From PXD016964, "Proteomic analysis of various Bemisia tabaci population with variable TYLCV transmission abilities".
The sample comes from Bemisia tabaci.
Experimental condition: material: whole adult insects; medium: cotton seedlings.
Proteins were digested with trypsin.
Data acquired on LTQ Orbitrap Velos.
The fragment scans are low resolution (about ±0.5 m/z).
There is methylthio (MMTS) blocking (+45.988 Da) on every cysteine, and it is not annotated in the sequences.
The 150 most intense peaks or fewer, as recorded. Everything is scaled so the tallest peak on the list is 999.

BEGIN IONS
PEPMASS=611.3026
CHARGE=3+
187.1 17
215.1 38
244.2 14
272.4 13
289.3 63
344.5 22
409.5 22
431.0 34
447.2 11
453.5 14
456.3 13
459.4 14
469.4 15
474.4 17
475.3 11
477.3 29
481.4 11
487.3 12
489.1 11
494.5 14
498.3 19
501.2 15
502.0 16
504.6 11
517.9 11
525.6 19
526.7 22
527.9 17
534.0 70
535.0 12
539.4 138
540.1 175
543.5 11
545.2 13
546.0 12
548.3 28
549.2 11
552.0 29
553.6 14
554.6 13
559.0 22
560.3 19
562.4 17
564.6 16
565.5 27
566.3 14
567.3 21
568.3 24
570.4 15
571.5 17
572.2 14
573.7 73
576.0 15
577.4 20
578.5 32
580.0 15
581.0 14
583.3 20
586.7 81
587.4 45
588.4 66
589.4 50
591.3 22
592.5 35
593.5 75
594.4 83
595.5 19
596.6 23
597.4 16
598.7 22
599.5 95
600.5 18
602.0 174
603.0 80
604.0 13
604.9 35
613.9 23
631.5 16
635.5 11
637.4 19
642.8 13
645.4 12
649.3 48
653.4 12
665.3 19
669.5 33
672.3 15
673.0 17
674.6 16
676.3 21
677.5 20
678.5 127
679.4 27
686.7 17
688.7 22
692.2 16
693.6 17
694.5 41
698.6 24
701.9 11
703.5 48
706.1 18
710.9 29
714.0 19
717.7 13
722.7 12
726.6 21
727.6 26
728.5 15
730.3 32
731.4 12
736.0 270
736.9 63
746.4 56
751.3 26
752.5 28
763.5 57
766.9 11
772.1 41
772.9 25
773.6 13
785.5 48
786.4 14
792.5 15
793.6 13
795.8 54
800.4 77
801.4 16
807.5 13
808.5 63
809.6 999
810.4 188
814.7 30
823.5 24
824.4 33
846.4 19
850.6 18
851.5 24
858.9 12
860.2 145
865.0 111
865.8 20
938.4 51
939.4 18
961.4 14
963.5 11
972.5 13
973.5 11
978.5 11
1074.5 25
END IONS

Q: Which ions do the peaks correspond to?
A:
mz,ion
215.1,b2
289.3,y2
477.3,b4
540.1,y14^3
548.3,y5
549.2,y5+i
565.5,y10^2
588.4,b5-18
592.5,b10^2
613.9,y11^2
649.3,y6
678.5,y12^2
703.5,b6
736.0,y13^2
763.5,y7
809.6,y14^2
860.2,y15^2

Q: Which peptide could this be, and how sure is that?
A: LTFDEPRLPNTSGDNR - 99%

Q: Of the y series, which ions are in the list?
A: y2, y5, y6, y7, y10, y11, y12, y13, y14 and y15.

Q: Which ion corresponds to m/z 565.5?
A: m/z 565.5 is assigned as y10^2, that is, the last 10 residues (RLPNTSGDNR), charge 2+.

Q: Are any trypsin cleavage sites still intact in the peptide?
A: Yes, 1; the enzyme did not cut after R7.

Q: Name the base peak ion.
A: The peak at m/z 809.6 is assigned to y14^2, which represents the last 14 residues (FDEPRLPNTSGDNR), charge 2+.